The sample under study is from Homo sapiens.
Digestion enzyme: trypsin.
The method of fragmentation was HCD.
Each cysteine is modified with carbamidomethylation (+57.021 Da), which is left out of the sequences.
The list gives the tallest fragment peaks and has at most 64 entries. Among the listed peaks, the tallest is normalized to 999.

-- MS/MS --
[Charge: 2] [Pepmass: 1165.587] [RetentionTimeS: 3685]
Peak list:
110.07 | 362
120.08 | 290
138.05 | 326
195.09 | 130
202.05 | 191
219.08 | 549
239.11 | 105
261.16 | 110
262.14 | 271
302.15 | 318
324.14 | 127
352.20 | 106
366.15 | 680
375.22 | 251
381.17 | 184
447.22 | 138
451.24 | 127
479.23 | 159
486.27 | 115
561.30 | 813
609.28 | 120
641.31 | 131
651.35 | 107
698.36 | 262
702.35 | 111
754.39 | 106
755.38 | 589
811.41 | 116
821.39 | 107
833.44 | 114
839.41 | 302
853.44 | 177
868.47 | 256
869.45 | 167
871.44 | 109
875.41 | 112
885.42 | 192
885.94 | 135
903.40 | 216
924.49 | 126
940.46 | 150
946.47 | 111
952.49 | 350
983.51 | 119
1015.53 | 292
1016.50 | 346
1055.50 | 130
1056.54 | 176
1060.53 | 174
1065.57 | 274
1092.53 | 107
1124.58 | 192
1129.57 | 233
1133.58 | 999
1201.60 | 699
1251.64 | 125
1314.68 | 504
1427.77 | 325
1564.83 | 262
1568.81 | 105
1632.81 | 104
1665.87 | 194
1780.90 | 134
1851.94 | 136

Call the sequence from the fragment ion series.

The 2+ precursor at m/z 1165.587 corresponds to a neutral mass of 2329.159 Da.

The y series goes from the C-terminus, and its starting value is water plus a proton (19.018):
y2 262.14: +243.12 = a gap that may be D + K, or R + S (this step gives no order)
y3 375.22: +113.08 = L/I
y4 561.30: +186.08 = W
y5 698.36: +137.06 = H
y6 755.38: +57.02 = G
y7 868.47: +113.09 = L/I
y8 1015.53: +147.06 = F
y? 1201.60: +186.07 = a gap that may be W, or A + D, or E + G (this step gives no order)
y? 1314.68: +113.08 = L/I
y? 1427.77: +113.09 = L/I
y? 1564.83: +137.06 = H
y? 1665.87: +101.04 = T
y? 1780.90: +115.03 = D
y? 1851.94: +71.04 = A
End of the y ladder to MH+: 478.23 = unidentified residues

b series, read from the N-terminus, beginning at a proton (1.007):
b2 219.08: +218.07 = a gap that may be A + M(+15.99), or M + S (this step gives no order)
b3 366.15: +147.07 = F
b4 479.23: +113.08 = L/I
b? 903.40: +424.17 = unidentified residues
b? 1129.57: +226.17 = maybe L/I + L/I
b? 1632.81: +503.24 = unidentified residues

Partial sequence: {218.07}FLADTHLL{186.07}FLGHWL{243.12}. L is written for L/I.

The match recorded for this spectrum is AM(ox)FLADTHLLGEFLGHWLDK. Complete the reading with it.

218.07 = AM(ox) (calculated 218.073)
186.07 = GE (calculated 186.064)
243.12 = DK (calculated 243.122)
The peptide's calculated mass is 2329.157 Da.

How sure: 0.99
Assigned peaks: {"imm H": 110.07, "imm F": 120.08, "internal GH": 195.09, "b2": 219.08, "internal TH": 239.11, "internal FL": 261.16, "y2": 262.14, "b3-64": 302.15, "internal HW": 324.14, "internal THL": 352.20, "b3": 366.15, "y3": 375.22, "internal GHW": 381.17, "internal FLAD": 447.22, "a4": 451.24, "b4": 479.23, "b5-64": 486.27, "y4": 561.30, "y5": 698.36, "b7-64": 702.35, "y6": 755.38, "y14^2": 833.44, "b8-64": 839.41, "y7": 868.47, "a8": 875.41, "b8": 903.40, "b9-64": 952.49, "y8": 1015.53, "b10-64": 1065.57, "b19^2": 1092.53, "b10": 1129.57, "precursor-64^2": 1133.58, "y10": 1201.60, "b12-64": 1251.64, "y11": 1314.68, "y12": 1427.77, "y13": 1564.83, "b15-64": 1568.81, "b15": 1632.81, "y14": 1665.87, "y15": 1780.90, "y16": 1851.94}